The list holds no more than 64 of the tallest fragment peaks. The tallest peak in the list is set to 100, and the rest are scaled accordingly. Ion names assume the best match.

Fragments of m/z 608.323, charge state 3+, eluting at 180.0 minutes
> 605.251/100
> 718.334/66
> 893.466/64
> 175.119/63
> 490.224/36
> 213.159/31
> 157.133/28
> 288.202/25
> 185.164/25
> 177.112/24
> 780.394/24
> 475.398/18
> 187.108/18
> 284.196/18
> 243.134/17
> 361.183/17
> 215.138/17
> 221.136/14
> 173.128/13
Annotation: 605.251 (y5), 718.334 (y6), 893.466 (b8), 175.119 (y1), 490.224 (y4), 213.159 (internal-LV), 185.164 (internal-LV-CO), 780.394 (b7), 187.108 (a2), 243.134 (internal-EI), 361.183 (y3), 215.138 (internal-EI-CO)
Proposed sequence: VDLSHVEILVLDEADR - good
Modified residues: none
Chemical formula: C79H131N21O28
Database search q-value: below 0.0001
Protein: ATP-dependent RNA helicase RhlE (rhlE, Q9I689)
Order taken from the database: V1-E7, L9-V10, A14-D15

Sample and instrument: Sample: Pseudomonas aeruginosa PAO1. Sample conditions: material: cells; medium: M9 minimal medium; time: 16 h (mid-log phase). Digestion protease: trypsin. Data acquired on Q Exactive.